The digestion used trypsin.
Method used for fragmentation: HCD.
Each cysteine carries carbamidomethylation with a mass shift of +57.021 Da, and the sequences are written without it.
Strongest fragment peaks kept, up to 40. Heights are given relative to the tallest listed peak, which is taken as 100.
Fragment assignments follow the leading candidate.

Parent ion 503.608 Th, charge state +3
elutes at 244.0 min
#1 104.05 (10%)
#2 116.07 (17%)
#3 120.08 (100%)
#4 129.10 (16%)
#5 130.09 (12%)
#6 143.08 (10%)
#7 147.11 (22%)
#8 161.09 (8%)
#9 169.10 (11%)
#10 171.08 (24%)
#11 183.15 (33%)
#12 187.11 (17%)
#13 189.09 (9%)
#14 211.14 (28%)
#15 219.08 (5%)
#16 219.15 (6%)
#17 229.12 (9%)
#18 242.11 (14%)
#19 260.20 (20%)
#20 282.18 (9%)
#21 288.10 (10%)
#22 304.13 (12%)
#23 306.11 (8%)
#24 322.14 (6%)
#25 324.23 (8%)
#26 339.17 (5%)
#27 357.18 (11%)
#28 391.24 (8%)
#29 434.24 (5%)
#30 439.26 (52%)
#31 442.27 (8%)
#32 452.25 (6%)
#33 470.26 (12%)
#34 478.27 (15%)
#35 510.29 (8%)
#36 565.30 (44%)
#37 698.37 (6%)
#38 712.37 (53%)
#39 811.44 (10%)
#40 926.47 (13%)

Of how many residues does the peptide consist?
It contains 14 residues.

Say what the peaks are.
104.05 [Imm-M], 120.08 [Imm-F], 129.10 [y1-H2O], 130.09 [y1-NH3], 147.11 [y1], 161.09 [a2], 169.10 [internal AP], 171.08 [b2-H2O], 183.15 [internal PL-CO], 189.09 [b2], 211.14 [internal PL], 219.08 [internal SM], 229.12 [internal LD], 242.11 [b3-H2O], 260.20 [y2], 282.18 [internal APL], 288.10 [internal SSM-H2O], 304.13 [internal FSS-H2O], 306.11 [internal SSM], 322.14 [internal FSS], 324.23 [internal PLL], 339.17 [b4-H2O], 357.18 [b4], 391.24 [y3], 439.26 [internal PLLD], 442.27 [a5], 452.25 [b5-H2O], 470.26 [b5], 478.27 [y4], 565.30 [y5], 698.37 [b7], 712.37 [y6], 811.44 [y7], 926.47 [y8]

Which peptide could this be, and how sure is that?
STAPLLDVFSSMLK (confidence 0.99)

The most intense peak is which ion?
The signal at m/z 120.08 corresponds to Imm-F, namely the immonium ion of phenylalanine.

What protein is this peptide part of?
Death-inducer obliterator 1 (DIDO1, Q9BTC0), residues 825 to 838.